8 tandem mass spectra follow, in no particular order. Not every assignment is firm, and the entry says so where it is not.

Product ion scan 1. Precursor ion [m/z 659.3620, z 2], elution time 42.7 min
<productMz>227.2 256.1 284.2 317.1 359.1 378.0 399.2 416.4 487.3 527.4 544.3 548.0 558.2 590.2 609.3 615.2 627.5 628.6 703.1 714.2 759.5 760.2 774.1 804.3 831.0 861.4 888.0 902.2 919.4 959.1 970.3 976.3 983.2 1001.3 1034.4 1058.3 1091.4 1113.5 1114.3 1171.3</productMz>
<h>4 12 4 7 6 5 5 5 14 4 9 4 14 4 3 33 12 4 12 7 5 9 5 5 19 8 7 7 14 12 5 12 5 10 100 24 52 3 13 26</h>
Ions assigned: nothing assigned
Shortlist: unknown

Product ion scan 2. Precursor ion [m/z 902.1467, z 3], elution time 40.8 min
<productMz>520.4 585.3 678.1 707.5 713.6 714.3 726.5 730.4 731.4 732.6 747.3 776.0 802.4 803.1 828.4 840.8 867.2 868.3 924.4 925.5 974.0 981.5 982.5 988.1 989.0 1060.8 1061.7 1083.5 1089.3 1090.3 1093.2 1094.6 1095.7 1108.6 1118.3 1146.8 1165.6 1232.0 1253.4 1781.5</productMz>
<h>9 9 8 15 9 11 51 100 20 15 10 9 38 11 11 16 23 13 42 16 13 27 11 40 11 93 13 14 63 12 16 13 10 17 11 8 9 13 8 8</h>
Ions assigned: {"y6": 520.4, "y8": 730.4, "y9": 867.2, "y10": 924.4, "y12": 1108.6, "y17(2+)": 747.3, "y23(2+)": 1060.8, "y24(2+)": 1118.3, "y26(2+)": 1232.0, "b5": 585.3, "b20(2+)": 988.1, "b22(2+)": 1093.2, "y25-H2O(2+)": 1165.6, "b9-NH3": 981.5, "b10-H2O": 1094.6, "y8 13C": 731.4, "y9 13C": 868.3, "y10 13C": 925.5, "b9-NH3 13C": 982.5, "b10-H2O 13C": 1095.7}
Shortlist:
- [Carbamidomethyl]-ALDLDPSKTNVSGGAIALGHPLGGSGSR	30%
- ALDLDPSKTNVSGGAIALGH[Carbamidomethyl]PLGGSGSR	10%
- none of these	60%

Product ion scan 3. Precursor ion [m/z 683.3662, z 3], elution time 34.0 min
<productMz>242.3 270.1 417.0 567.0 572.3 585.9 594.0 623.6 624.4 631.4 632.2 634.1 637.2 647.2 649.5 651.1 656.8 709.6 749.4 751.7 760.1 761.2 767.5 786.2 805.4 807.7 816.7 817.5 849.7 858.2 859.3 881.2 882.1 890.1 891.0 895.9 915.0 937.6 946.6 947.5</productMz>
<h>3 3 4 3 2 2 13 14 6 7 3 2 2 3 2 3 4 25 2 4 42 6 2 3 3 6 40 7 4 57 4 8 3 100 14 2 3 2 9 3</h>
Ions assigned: {"y11(2+)": 623.6, "y13(2+)": 709.6, "y14(2+)": 760.1, "y15(2+)": 816.7, "y16(2+)": 890.1, "b2": 270.1, "b5": 631.4, "y16-H2O(2+)": 881.2, "a2": 242.3, "y16(3+) or b11-NH3(2+)": 594.0, "y8 or y17(2+)": 946.6, "b5 13C": 632.2}
Shortlist:
- [Carbamidomethyl]-VIM[Oxidation]ITGDNKGTAVAIC[Carbamidomethyl]RR	35%
- none of these	65%

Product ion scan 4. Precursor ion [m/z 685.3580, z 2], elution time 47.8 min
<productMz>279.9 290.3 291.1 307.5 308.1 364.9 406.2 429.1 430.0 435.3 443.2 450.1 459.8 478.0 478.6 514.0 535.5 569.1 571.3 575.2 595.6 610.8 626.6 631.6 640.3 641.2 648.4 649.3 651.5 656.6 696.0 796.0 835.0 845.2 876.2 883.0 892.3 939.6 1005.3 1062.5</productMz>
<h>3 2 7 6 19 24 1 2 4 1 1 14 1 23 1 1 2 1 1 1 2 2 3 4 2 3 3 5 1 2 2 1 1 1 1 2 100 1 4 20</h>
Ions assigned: {"y6": 648.4, "y8": 892.3, "y9": 1005.3, "y10": 1062.5, "b2": 308.1, "b3": 364.9, "b4": 478.0, "a2": 279.9, "a4": 450.1}
Shortlist:
- [Carbamidomethyl]-SYGIPFIETSAK	65%
- none of these	35%

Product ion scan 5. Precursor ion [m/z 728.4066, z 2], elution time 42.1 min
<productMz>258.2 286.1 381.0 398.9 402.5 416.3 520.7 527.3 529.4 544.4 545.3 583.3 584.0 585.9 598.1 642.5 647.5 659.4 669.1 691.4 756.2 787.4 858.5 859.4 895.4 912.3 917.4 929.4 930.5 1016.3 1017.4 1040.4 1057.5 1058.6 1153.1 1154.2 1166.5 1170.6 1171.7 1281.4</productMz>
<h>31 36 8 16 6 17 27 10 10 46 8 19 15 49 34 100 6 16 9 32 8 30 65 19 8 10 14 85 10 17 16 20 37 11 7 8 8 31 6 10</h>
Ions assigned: {"y3": 416.3, "y4": 544.4, "y5": 659.4, "y6": 787.4, "y7": 858.5, "y8": 929.4, "y9": 1057.5, "y9(2+)": 529.4, "y10": 1170.6, "y10(2+)": 585.9, "y11(2+)": 642.5, "b2": 286.1, "b4": 527.3, "b5": 598.1, "b8": 912.3, "b9": 1040.4, "b3-H2O": 381.0, "b8-NH3": 895.4, "a2": 258.2, "y4 13C": 545.3, "y7 13C": 859.4, "y8 13C": 930.5, "y9 13C": 1058.6, "y10 13C": 1171.7}
Shortlist:
- [Carbamidomethyl]-DLLQAAQDKLQR	65%
- D[Carbamidomethyl]LLQAAQDKLQR	5%
- none of these	30%

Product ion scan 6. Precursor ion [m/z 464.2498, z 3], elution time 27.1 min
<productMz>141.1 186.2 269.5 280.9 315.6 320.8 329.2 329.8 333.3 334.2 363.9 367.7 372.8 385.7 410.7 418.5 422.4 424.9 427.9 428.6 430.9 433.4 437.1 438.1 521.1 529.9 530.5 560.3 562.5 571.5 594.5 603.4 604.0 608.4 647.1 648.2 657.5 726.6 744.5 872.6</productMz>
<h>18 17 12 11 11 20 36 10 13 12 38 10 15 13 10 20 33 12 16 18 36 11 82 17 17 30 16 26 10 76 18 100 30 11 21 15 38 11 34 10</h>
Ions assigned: {"y5": 560.3, "y5(2+)": 280.9, "y6": 657.5, "y6(2+)": 329.2, "y7": 744.5, "y7(2+)": 372.8, "y8": 872.6, "y8(2+)": 437.1, "y9(2+)": 529.9, "y10(2+)": 603.4, "b1": 186.2, "b2": 333.3, "b5(2+)": 367.7, "y7-H2O(2+)": 363.9, "y8-H2O(2+)": 427.9, "y10-H2O(2+)": 594.5}
Shortlist:
- [Carbamidomethyl]-KM[Oxidation]WKSPNGTIR	75%
- K[Carbamidomethyl]M[Oxidation]WKSPNGTIR	10%

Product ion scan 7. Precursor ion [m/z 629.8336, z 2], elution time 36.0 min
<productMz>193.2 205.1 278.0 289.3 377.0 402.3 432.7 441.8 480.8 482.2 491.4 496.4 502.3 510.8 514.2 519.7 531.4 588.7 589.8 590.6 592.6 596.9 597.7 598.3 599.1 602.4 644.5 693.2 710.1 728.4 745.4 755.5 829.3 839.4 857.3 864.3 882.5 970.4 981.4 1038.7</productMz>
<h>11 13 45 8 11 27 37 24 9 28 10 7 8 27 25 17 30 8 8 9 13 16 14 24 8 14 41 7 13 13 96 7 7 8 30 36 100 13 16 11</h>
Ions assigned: {"y2": 289.3, "y3": 402.3, "y4": 531.4, "y5": 644.5, "y6": 745.4, "y7": 882.5, "y7(2+)": 441.8, "y8": 981.4, "y8(2+)": 491.4, "y9": 1038.7, "y9(2+)": 519.7, "b2": 278.0, "b3": 377.0, "b4": 514.2, "b6": 728.4, "b7": 857.3, "b8": 970.4, "y7-H2O(2+)": 432.7, "b4-H2O": 496.4, "b7-H2O": 839.4, "a1": 193.2, "a7": 829.3}
Shortlist:
- [Carbamidomethyl]-YGVHTLEINR	90%

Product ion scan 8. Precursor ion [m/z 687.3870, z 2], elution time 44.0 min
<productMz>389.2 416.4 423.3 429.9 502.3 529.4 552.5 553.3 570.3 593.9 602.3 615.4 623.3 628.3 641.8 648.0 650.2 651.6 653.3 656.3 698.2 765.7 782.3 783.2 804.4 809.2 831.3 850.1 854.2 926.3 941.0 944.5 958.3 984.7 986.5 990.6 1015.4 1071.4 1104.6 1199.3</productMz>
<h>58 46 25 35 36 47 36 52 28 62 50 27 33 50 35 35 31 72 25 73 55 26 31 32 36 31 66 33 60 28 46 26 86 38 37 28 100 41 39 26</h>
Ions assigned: {"y4": 529.4, "y6": 804.4, "y7": 990.6, "y8": 1104.6, "y9(2+)": 602.3, "b5": 570.3, "b6": 698.2, "b8": 958.3, "b9": 1071.4, "b10": 1199.3}
Shortlist:
- GIVNE[Carbamidomethyl]QFLLQR	90%

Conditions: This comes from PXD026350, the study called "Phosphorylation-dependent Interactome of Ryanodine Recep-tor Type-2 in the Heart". Organism: Mus musculus. The study maps proteins that bind the cardiac ryanodine receptor RyR2 in mouse ventricles and asks how phosphorylation at serine 2814 changes these interactions. Wild-type ventricular lysates were pulled down with anti-RyR2 antibody, IgG isotype control or beads only. Parallel anti-RyR2 pull-downs were done from wild-type, S2814A (non-phosphorylatable) and S2814D (phosphomimetic) knock-in mice. Proteins were cut into peptides with trypsin. Acquisition details: instrument LTQ Orbitrap Discovery, fragmentation CID. MS2 resolution: low (0.5 m/z tolerance).